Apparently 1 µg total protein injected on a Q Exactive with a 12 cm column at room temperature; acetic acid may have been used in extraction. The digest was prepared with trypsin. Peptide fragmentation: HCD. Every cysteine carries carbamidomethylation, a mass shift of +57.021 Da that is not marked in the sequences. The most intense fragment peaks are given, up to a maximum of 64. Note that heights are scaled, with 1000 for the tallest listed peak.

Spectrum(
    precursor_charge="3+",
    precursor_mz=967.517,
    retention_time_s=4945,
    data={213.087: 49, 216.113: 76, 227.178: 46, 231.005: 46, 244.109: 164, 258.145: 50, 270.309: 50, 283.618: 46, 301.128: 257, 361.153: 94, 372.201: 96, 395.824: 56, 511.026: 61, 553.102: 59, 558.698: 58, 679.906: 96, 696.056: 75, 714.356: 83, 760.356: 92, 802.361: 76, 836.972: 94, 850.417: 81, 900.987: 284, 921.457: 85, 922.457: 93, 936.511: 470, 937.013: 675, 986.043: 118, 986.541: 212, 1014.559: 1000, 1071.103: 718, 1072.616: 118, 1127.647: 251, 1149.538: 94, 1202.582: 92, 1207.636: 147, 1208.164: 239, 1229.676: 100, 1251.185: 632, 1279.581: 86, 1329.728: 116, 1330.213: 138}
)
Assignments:
* 1014.559 = y20^2
* 1071.103 = y21^2
* 937.013 = y18^2 isotope
* 1251.185 = y24^2
* 936.511 = y18^2
* 900.987 = y17^2
* 301.128 = b3
* 1127.647 = y22^2
* 986.541 = y19^2 isotope
* 244.109 = b2
* 1207.636 = y23^2
* 986.043 = y19^2
* 679.906 = y12^2
* 836.972 = y15^2
* 361.153 = internal SCI
* 760.356 = b7
* 216.113 = a2
* 258.145 = internal VTG
* 227.178 = internal II
Shortlist: {"GWGVSCIIGVAGAGQEIATRPFQLVTGR": "probable, 90%"}
Modifications: only the fixed ones; Chemical formula: C128H206N38O37S; Theoretical neutral mass: 2899.5127 Da; Matched intensity: 73%; Residues the ladder does not order: G1-W2, G12-A13, G14-E16, I17-R28